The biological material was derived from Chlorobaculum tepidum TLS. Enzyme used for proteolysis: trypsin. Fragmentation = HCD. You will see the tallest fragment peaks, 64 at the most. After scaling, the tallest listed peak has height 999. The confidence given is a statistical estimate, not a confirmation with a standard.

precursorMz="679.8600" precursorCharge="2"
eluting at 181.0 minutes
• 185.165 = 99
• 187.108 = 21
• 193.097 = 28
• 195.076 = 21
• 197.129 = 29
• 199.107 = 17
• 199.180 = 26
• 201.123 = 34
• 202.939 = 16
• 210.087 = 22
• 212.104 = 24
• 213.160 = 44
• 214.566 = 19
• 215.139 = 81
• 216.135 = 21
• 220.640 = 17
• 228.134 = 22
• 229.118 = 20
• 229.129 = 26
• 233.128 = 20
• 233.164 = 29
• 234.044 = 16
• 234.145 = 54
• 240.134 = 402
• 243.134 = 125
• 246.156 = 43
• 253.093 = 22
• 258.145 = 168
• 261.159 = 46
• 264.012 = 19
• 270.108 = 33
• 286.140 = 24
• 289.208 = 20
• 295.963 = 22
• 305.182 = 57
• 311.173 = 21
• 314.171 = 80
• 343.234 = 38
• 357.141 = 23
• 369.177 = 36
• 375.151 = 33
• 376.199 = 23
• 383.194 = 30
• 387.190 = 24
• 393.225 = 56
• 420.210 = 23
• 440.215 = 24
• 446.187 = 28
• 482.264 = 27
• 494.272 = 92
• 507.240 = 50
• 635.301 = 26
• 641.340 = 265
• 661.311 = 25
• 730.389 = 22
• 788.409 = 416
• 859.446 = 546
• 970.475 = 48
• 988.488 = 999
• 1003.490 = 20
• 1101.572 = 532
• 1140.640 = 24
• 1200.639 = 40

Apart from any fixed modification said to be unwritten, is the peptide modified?
Negative.

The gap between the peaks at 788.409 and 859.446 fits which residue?
A gap of 71.037 fits alanine (A), residue mass 71.037.

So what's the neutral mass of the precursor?
The neutral mass is 1357.705 Da, from (m/z − 1.00728) × 2.

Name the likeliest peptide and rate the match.
ASVIEAFFTFAR
Chance of being right: 0.99

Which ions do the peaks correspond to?
* 185.165 = int VI-28
* 187.108 = int SV
* 213.160 = int VI
* 215.139 = int IE-28
* 229.129 = y2-17
* 240.134 = b3-18
* 243.134 = int IE
* 246.156 = y2
* 258.145 = b3
* 314.171 = int IEA
* 376.199 = y3-17
* 393.225 = y3
* 482.264 = b5-18
* 494.272 = y4
* 641.340 = y5
* 788.409 = y6
* 859.446 = y7
* 970.475 = y8-18
* 988.488 = y8
* 1101.572 = y9
* 1200.639 = y10

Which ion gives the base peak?
m/z 988.488 is identified as y8, representing the last 8 residues (EAFFTFAR), charge 1+.